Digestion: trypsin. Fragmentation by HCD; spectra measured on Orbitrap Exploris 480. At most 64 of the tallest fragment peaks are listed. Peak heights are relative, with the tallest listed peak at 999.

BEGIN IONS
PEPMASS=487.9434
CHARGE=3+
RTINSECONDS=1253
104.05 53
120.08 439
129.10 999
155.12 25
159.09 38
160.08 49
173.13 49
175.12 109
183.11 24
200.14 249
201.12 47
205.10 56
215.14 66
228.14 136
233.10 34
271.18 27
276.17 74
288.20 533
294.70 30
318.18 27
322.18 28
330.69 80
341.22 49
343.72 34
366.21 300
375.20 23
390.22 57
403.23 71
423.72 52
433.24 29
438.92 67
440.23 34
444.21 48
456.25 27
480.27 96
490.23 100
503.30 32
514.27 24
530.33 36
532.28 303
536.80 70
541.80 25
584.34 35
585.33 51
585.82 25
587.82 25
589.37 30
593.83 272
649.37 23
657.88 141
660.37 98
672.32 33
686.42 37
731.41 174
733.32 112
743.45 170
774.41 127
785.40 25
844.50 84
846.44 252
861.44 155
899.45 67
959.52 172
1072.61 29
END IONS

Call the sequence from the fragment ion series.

Charge 3+ and m/z 487.9434 put the neutral mass of the precursor at 1460.808 Da.

For the y series, read from the C-terminus and start from water plus a proton (19.018):
y1 175.12: +156.10 = R
y2 288.20: +113.08 = L/I
y3 403.23: +115.03 = D
y4 532.28: +129.05 = E
y5 660.37: +128.09 = K
y ion 846.44: +186.07 = a gap that could be W, or A + D, or E + G
y ion 959.52: +113.08 = L/I
y ion 1072.61: +113.09 = L/I
The last y ion falls 389.21 short of MH+, which corresponds to an open gap

b series, reading in from the N-terminus, initial value a proton (1.007):
b2 276.17: +275.16 = a gap that could be F + K
b3 390.22: +114.05 = N
b4 503.30: +113.08 = L/I
b6 731.41: +228.11 = a gap that could be D + L/I, or E + V, or M + P

Given the precursor mass, the b ion at 731.41 and the y ion at 846.44 break bonds that are 115.03 apart: D
Given the precursor mass, the b ion at 731.41 and the y ion at 660.37 break bonds that are 71.04 apart: A

Reading, N- to C-terminus: <gap 275.16>NLLDAKEDLR (unresolved stretches are given as masses). Each L may be isoleucine.

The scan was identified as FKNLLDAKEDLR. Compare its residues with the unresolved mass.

275.16 = FK (calculated 275.163)
Calculated mass 1460.799 Da; observed 1460.808 Da.

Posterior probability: 99%
Assignments:
  175.12 y1
  288.20 y2
  403.23 y3
  532.28 y4
  660.37 y5
  330.69 y5++
  846.44 y7
  423.72 y7++
  959.52 y8
  480.27 y8++
  1072.61 y9
  536.80 y9++
  593.83 y10++
  657.88 y11++
  438.92 y11+++
  276.17 b2
  390.22 b3
  503.30 b4
  731.41 b6
  366.21 b6++
  587.82 b10++
  271.18 y2-NH3
  514.27 y4-H2O
  322.18 y5-NH3++
  649.37 y11-NH3++
  200.14 internal AK
  228.14 internal NL
  341.22 internal NLL
  444.21 internal DAKE
  456.25 internal NLLD
  120.08 Imm-F